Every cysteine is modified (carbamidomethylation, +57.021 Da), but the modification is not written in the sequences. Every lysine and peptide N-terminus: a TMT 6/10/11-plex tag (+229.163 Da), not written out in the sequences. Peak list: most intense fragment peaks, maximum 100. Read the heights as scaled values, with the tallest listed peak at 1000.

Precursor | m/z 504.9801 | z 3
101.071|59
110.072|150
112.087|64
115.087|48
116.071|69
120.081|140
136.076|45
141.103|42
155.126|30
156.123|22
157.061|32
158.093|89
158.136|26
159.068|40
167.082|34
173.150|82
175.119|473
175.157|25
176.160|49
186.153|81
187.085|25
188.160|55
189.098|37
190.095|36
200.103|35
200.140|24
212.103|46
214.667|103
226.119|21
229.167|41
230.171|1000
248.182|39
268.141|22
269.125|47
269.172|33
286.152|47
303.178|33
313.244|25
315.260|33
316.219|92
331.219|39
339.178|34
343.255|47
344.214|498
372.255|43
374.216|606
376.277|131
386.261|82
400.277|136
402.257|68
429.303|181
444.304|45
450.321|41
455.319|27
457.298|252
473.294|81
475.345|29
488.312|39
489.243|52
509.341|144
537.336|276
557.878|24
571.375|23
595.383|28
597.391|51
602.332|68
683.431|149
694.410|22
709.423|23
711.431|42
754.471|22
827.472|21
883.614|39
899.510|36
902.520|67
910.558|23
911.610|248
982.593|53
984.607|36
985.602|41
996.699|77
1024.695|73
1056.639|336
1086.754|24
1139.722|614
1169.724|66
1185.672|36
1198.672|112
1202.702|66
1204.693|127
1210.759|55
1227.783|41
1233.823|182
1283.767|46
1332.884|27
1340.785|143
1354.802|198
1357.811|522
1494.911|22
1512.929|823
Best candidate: NIPKLDAQR
Reliability: almost certain, 99%
PTMs: only the fixed ones | Chemical formula: C61[13C]8H119N17[15N]2O18 | Monoisotopic mass: 1511.9190 Da | Share of listed intensity explained: 55% | Bonds covered: 7 of 8 | Precursor neutral mass: 1511.918 Da | Residues whose order the peaks leave open: P3-K4
Marked peaks:
* 175.119 = y1 +R
* 303.178 = y2 +Q
* 374.216 = y3 +A
* 489.243 = y4 +D
* 602.332 = y5 +L
* 1056.639 = y7 +PK
* 1169.724 = y8 +I
* 344.214 = b1 +N
* 457.298 = b2 +I
* 911.610 = b4 +PK
* 1024.695 = b5 +L
* 1139.722 = b6 +D
* 1210.759 = b7 +A
* 158.093 = y1-NH3
* 286.152 = y2-NH3
* 316.219 = a1
* 429.303 = a2
* 883.614 = a4
* 996.699 = a5
* 1512.929 = precursor
* 683.431 = PKLD internal
* 754.471 = PKLDA internal
* 101.071 = Q immonium
* 112.087 = R-NH3 immonium
* 230.171 = tag ion

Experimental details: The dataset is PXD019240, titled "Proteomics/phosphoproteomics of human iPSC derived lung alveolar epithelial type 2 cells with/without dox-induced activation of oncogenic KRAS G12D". Species of origin: Homo sapiens. The sample: strain: iPSC line with NKX2-1 GFP and SFTPC tdTomato reporters; material: iPSC-derived alveolar epithelial type 2 cells; genotype: doxycycline-inducible KRAS G12D in AAVS1; extract: whole proteome; tmt mix: doxycycline vs vehicle. Proteins were proteolysed with trypsin. Tandem mass spectra were obtained on Q Exactive HF-X. Peaks come from MaxQuant's processed lists, in which most multiply charged fragments are given as 1+.